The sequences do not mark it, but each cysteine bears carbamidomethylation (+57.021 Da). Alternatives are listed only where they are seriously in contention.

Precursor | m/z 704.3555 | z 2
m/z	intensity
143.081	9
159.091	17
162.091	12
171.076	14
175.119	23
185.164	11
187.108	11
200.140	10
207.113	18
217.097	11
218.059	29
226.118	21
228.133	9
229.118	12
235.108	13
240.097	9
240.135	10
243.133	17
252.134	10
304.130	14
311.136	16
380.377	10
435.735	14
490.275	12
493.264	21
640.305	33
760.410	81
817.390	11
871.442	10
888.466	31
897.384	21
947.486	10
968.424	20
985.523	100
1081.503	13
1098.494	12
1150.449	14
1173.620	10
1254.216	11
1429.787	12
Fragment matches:
y1 +R: 175.119
y4 +ALM: 490.275
y8: 760.410
y9 +Q: 888.466
y10 +P: 985.523
y10++: 493.264
y12 +ST: 1173.620
b2 +FS: 235.108
y9-NH3: 871.442
b2-H2O: 217.097
b3-H2O: 304.130
a2: 207.113
PQ internal: 226.118
GVA internal: 228.133
Interpretation: FSSTPQGGGVALMR
Estimated probability: 90%
Formula: C60H98N18O19S; Share of listed intensity explained: 51%; Bond coverage: 6 of 13; Protein: Trehalose phosphorylase (MMYC01_207158, A0A175W0C2); Precursor neutral mass: 1406.696 Da; Peptide ends: one end was not made by the enzyme

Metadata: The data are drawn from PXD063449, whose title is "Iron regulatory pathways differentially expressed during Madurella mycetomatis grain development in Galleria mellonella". The sample material stems from Madurella mycetomatis. Recorded for this sample: strain: MM55; material: mycelia; treatment: iron limitation; time: 7 days; medium: iron-deplete yeast nitrogen base with glucose and glutamine, pH 6.5; extract: SDS lysate, FASP tryptic digest. Digestion protease: trypsin. The fragmentation method was HCD, and the measurements were made on Q Exactive.